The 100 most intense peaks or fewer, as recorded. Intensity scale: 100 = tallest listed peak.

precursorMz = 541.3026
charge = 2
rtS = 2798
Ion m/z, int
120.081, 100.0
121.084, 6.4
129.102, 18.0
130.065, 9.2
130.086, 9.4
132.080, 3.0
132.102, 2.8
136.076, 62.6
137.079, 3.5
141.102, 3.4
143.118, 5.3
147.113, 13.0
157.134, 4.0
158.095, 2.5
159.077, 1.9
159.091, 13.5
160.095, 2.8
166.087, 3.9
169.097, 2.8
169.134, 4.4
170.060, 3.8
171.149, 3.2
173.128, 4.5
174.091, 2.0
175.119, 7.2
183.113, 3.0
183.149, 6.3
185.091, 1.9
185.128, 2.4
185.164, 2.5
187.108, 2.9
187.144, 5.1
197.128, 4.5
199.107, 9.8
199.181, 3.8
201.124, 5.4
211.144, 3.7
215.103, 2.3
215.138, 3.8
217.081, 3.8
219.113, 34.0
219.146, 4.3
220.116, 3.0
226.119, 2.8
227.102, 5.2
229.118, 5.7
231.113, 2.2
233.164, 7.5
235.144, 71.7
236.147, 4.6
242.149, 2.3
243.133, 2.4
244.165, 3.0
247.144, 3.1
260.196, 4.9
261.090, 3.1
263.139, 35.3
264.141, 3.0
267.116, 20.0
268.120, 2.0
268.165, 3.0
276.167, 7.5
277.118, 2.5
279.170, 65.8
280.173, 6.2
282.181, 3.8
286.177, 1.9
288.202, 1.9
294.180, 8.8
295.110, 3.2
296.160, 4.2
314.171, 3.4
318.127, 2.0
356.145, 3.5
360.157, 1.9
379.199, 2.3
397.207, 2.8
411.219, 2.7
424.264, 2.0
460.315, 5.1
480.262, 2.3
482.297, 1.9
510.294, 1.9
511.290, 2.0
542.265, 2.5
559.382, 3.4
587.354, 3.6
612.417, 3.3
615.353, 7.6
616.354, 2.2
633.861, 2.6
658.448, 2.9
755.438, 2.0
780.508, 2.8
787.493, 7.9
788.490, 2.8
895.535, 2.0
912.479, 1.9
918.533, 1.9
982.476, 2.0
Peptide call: YMEVVSLLK (confidence 99%)
Elemental formula: C50H84N10O14S | Calculated monoisotopic mass: 1080.5889 Da | Mass error: +1.6 ppm | Explained intensity: 21% | Bonds covered: 7 of 8 | Protein match: Glycerol-3-phosphate dehydrogenase, mitochondrial (Gpd2, Q64521) | Position in protein: 246-254 | Species: Mus musculus | Residues whose order the peaks leave open: S6-L7
Interpreted peaks: y1-H2O (129.102), y1-NH3 (130.086), imm(Y) (136.076), imm(Y) iso1 (137.079), y1 (147.113), y2 (260.196), a2 (267.116), a2 iso1 (268.120), b2 (295.110), y4 (460.315), y5 (559.382), y6 (658.448), y7 (787.493), y7 iso1 (788.490), y8 (918.533)

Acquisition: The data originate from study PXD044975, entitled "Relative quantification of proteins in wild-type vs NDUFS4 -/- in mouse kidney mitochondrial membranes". Taxon: Mus musculus. Sample details: material: kidney mitochondrial membranes; genotype: wild type; health: healthy; time: age 4-5 weeks. Digestion protease: trypsin. Instrument: Q Exactive HF, HCD.